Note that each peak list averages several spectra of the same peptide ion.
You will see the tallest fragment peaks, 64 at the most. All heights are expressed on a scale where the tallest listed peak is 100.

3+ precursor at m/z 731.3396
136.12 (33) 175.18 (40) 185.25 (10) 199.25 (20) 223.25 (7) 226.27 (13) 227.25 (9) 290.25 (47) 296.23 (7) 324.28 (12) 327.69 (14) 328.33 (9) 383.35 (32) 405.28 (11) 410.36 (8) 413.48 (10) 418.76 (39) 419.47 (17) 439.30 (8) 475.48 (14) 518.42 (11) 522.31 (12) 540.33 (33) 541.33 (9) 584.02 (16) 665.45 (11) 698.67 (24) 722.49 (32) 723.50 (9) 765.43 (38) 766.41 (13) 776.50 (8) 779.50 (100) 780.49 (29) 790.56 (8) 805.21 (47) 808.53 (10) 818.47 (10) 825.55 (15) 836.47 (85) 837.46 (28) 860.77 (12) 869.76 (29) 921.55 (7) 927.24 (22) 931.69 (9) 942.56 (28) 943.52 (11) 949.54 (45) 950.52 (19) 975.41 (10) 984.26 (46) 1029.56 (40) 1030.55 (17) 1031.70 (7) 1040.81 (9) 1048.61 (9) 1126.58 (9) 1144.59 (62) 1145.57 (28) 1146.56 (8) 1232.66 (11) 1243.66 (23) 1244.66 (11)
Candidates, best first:
- HWDTPQALVDSYGGFLDDR | high
Modifications: none
Molecular formula: C98H138N26O32
Intensity explained: 71%
Residues the ladder does not order: H1-W2, P5-Q6
Labelled peaks: 779.50 y7, 836.47 b7, 1144.59 y10, 290.25 y2, 949.54 b8, 175.18 y1, 1029.56 y9, 418.76 b7^2+, 765.43 b6, 540.33 b4, 136.12 imm Y, 383.35 b6^2+, 722.49 y6, 780.49 y7 13C, 942.56 y8, 837.46 b7 13C, 1145.57 y10 13C, 1243.66 y11, 950.52 b8 13C, 1030.55 y9 13C, 475.48 b8^2+, 766.41 b6 13C, 324.28 b2, 522.31 b4-18, 518.42 y4, 1232.66 b11-18, 405.28 y3, 1244.66 y11 13C, 943.52 y8 13C, 665.45 y5, 1048.61 b9, 1126.58 y10-18, 723.50 y6 13C, 541.33 b4 13C, 439.30 b3, 296.23 a2, 921.55 a8

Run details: The sample was sourced from Zea mays. Precursors were fragmented using HCD. Fragment tolerance: 0.5 m/z.